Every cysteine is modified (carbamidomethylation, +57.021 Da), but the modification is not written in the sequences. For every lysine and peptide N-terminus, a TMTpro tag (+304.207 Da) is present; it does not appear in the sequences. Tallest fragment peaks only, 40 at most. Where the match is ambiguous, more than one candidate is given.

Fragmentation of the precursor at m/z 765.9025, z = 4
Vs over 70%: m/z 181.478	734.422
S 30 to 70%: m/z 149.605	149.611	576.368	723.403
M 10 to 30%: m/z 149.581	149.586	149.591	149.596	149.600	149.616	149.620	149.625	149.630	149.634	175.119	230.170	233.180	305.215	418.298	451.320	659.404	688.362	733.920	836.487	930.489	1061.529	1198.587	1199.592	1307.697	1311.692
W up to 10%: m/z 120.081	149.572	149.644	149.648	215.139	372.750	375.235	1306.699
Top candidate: ITGM[Oxidation]LLEIDNSELLHMLESPESLR (0.99)
Formula: C126[13C]7H223N31[15N]2O44S2
Intensity explained: 31%
Bonds covered: 10 of 23
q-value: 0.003
Fragment ions:
- 723.403: b_4
- 576.368: b_3
- 1199.592: y_10 isotope
- 418.298: b_1
- 1061.529: y_9
- 1198.587: y_10
- 930.489: y_8
- 305.215: tag ion
- 688.362: y_6
- 836.487: b_5
- 659.404: b_4-CH4SO
- 175.119: y_1
- 375.235: y_3

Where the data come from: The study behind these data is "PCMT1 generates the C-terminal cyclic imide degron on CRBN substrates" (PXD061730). The study covers Homo sapiens and Mus musculus. The study tests whether the enzyme PCMT1 forms the C-terminal cyclic imide degron recognised by cereblon (CRBN), and how PCMT1 and CRBN regulate substrates such as GLUL and PPA1. The deposited runs are high-pH fractions of one TMT-multiplexed proteome of hippocampus from wild-type and Crbn knockout mice, with 4 mice per genotype. The sample was digested using trypsin. Run on Orbitrap Eclipse, fragmented with HCD.